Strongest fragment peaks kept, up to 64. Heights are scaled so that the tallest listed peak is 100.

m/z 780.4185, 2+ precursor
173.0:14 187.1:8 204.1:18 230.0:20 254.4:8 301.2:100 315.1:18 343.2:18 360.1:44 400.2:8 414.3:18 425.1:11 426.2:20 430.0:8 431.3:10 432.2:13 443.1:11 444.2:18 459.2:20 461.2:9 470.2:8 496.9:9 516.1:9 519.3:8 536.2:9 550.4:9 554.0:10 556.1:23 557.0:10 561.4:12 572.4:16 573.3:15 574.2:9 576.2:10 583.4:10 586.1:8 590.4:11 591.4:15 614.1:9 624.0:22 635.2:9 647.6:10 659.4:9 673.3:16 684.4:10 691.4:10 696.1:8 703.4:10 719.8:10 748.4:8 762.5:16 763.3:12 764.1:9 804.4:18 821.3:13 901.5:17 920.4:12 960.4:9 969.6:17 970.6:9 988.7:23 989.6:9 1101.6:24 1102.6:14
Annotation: y2 +GK at 204.1, y3 +P at 301.2, y4 +I at 414.3, y9 at 969.6, b1 +[+43.0058]-E at 173.0, b2 +G at 230.0, b3 +I at 343.2, b4 +T at 444.2, b5 +F at 591.4, b7 +DD at 821.3, b8 +V at 920.4, y2-17 at 187.1, b4-18 at 426.2, a3 at 315.1, y9 iso1 at 970.6
Hits:
- [+43.0058]-EGITFDDVLLIPGK (fairly high)
Mods: carbamylation on the N-terminus | Molecular formula: C71H114N16O23 | Monoisotopic mass: 1558.8243 Da | Error: -1.2 ppm

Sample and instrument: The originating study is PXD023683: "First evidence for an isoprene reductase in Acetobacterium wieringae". enzyme=trypsin. The mass spectrometer used was Orbitrap Fusion Lumos, with HCD as the fragmentation method. Fragments were measured at unit resolution, so match them within 0.5 m/z.